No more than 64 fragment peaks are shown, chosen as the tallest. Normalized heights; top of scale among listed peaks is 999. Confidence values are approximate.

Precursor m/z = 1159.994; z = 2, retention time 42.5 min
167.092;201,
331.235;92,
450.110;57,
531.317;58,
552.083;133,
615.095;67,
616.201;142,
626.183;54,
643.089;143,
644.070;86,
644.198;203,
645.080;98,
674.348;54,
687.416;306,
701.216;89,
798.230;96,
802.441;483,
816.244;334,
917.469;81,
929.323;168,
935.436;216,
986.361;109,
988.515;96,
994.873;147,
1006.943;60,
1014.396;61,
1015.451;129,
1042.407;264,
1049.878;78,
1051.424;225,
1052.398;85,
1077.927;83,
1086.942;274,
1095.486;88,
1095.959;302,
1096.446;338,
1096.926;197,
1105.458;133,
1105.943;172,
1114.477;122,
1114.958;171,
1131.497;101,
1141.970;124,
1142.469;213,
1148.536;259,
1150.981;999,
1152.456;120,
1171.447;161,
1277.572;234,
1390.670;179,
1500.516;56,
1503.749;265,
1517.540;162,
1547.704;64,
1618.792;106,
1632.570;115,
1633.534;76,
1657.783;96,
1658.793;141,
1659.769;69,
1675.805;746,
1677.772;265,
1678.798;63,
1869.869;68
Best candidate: EC(+57.02)C(+57.02)H(+57.02)GDLLEC(+57.02)ADDRAELAK (likely, 75%)
Precursor neutral mass: 2317.973 Da
Ion assignments: p-H2O^2+ (1150.981), y15 (1675.805), y7 (802.441), b6 (816.244), y6 (687.416), b18^2+ (1086.942), y13 (1503.749), b8 (1042.407), y10 (1148.536), y11 (1277.572), b17^2+ (1051.424), y16^2+ (935.436), b4 (644.198), y12 (1390.670), b7 (929.323), b12 (1517.540), b9 (1171.447), b16^2+ (994.873), a4 (616.201), y15-NH3 (1658.793), y17^2+ (1015.451), b13 (1632.570), b16-NH3^2+ (986.361), y14 (1618.792), y10-NH3 (1131.497), b6-H2O (798.230), y15-H2O (1657.783), y9 (988.515), y3 (331.235), b5 (701.216), y18^2+ (1095.486), b18-H2O^2+ (1077.927), y8 (917.469), y16 (1869.869), y17-NH3^2+ (1006.943), y5 (531.317), b3 (450.110), b4-H2O (626.183)

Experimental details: organism=Mus musculus. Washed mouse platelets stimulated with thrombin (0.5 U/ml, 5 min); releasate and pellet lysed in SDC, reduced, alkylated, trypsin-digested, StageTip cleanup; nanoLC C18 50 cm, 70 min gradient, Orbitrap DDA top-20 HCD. Digested with trypsin. Spectra were recorded on Q Exactive HF using HCD fragmentation.